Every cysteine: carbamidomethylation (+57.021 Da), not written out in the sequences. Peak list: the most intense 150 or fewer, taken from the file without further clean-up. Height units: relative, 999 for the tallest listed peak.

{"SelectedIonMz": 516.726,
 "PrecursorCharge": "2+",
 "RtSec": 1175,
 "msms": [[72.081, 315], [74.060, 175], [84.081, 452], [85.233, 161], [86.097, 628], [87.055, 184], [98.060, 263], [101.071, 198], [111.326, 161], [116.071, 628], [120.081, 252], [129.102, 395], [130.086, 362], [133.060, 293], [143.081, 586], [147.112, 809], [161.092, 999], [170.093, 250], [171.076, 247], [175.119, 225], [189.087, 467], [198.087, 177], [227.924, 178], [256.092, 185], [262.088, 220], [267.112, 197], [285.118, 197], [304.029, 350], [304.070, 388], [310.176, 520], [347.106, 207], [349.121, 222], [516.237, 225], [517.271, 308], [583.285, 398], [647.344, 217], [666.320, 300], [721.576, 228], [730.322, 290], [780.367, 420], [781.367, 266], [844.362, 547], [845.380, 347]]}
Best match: STNM(ox)SWYK, secure, 99%
Mods: oxidation on M4
Elemental formula: C45H65N11O15S
Calculated monoisotopic mass: 1031.4382 Da
Intensity explained: 49%
Bonds covered: 5 of 7
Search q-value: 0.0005
From protein: Elongation factor 1-alpha (TGME49_286420, A0A125YKL3)
Location: 203-210
Taxon: Toxoplasma gondii
Residues whose order the peaks leave open: S1-T2, S5-W6
Peak assignments: 74.060 -> immonium T, 84.081 -> immonium K-NH3, 87.055 -> immonium N, 129.102 -> y1-H2O, 130.086 -> y1-NH3, 147.112 -> y1, 161.092 -> a2, 171.076 -> b2-H2O, 189.087 -> b2, 285.118 -> b3-H2O, 310.176 -> y2, 583.285 -> y4, 666.320 -> y5-CH4SO, 730.322 -> y5, 780.367 -> y6-CH4SO, 781.367 -> y6-CH4SO iso1, 844.362 -> y6

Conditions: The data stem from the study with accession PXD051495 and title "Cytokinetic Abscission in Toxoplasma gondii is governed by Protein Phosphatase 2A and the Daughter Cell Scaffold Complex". organism=Toxoplasma gondii. Digest: trypsin. Mass spectrometer used: Q Exactive HF.